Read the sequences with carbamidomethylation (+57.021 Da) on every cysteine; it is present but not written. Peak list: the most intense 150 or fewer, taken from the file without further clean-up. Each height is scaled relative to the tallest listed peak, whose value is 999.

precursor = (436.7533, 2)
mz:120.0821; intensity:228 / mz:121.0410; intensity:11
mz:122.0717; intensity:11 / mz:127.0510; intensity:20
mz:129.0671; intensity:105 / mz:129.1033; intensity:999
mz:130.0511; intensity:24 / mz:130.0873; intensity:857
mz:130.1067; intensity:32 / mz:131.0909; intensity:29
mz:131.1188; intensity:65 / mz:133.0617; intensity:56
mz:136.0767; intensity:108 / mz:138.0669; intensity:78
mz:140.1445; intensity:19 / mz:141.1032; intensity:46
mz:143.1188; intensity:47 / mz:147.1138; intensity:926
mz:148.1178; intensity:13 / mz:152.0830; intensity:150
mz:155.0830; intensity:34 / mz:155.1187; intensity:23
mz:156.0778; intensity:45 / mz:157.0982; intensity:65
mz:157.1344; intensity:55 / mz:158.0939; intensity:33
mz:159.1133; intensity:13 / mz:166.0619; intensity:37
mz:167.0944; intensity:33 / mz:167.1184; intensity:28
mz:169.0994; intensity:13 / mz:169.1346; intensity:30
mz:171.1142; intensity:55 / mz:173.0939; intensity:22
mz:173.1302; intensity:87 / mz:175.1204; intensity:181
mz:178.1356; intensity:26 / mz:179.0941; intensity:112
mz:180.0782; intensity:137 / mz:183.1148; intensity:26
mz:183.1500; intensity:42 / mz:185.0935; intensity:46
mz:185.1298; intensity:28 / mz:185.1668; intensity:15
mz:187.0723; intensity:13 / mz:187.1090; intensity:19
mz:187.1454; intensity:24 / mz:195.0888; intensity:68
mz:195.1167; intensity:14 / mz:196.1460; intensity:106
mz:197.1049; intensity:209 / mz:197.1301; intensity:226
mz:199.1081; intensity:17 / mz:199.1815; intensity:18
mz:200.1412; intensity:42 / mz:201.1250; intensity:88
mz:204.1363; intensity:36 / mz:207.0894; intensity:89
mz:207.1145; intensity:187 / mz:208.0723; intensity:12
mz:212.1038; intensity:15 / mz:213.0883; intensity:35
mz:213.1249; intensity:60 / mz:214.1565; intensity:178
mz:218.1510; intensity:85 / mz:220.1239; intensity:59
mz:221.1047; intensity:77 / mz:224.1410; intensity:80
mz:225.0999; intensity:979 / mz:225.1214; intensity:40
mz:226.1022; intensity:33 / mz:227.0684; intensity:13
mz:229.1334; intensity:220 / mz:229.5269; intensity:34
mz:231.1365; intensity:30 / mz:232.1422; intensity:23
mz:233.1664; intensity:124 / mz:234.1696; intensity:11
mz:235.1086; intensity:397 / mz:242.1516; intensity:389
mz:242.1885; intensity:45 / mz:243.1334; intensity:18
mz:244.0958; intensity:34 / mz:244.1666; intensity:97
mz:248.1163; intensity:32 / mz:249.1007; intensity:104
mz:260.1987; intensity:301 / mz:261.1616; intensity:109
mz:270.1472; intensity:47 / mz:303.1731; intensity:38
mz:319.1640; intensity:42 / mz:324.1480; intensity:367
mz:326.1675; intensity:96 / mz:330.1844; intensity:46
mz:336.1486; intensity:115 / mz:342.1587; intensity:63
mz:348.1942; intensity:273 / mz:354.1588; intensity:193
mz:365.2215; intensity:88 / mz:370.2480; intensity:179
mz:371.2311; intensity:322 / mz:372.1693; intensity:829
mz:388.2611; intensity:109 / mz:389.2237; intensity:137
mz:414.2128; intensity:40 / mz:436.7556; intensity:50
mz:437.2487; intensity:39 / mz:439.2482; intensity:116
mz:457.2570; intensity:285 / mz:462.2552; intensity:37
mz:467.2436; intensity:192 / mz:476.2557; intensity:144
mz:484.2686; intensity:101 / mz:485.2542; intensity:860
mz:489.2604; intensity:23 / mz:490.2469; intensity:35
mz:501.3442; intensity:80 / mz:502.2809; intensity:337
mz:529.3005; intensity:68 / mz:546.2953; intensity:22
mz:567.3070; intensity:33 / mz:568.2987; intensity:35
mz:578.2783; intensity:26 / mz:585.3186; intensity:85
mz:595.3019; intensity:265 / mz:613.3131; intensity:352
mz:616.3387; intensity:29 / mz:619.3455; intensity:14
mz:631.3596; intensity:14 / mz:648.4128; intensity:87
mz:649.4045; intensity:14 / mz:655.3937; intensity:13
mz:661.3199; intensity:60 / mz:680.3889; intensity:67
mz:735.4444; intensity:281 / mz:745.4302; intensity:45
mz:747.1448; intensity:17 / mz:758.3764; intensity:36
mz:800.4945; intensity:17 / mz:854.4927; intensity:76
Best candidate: HSFIQIK [near certain]
Theoretical neutral mass: 871.4916 Da
Mass error: +0.5 ppm
Share of listed intensity explained: 65%
Bond coverage: 6 of 6
Peak labels: 147.1138: y1; 260.1987: y2; 388.2611: y3; 501.3442: y4; 648.4128: y5; 735.4444: y6; 225.0999: b2; 372.1693: b3; 485.2542: b4; 243.1334: b4(2+); 613.3131: b5; 129.1033: y1-H2O; 130.0873: y1-NH3; 242.1885: y2-H2O; 370.2480: y3-H2O; 371.2311: y3-NH3; 207.0894: b2-H2O; 354.1588: b3-H2O; 467.2436: b4-H2O; 595.3019: b5-H2O; 197.1049: a2; 457.2570: a4; 585.3186: a5; 436.7556: prec(2+); 207.1145: internal SF-CO; 214.1565: internal IQ-CO; 233.1664: internal FI-CO; 235.1086: internal SF; 242.1516: internal IQ; 261.1616: internal FI; 330.1844: internal SFI-H2O; 348.1942: internal SFI; 389.2237: internal FIQ; 476.2557: internal SFIQ; 120.0821: immonium F; 130.1067: y1-H2O iso1; 131.0909: y1-NH3 iso1; 148.1178: y1 iso1; 226.1022: b2 iso1; 234.1696: internal FI-CO iso1

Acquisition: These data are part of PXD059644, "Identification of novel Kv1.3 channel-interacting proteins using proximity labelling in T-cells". The origin of the sample is Homo sapiens. The sample: strain: Jurkat clone E6-1; material: cells; medium: RPMI-1640 with 10% FBS. The protein sample was treated with trypsin for digestion. Data were collected on Q Exactive. Peaks come from MaxQuant's processed lists, in which most multiply charged fragments are given as 1+.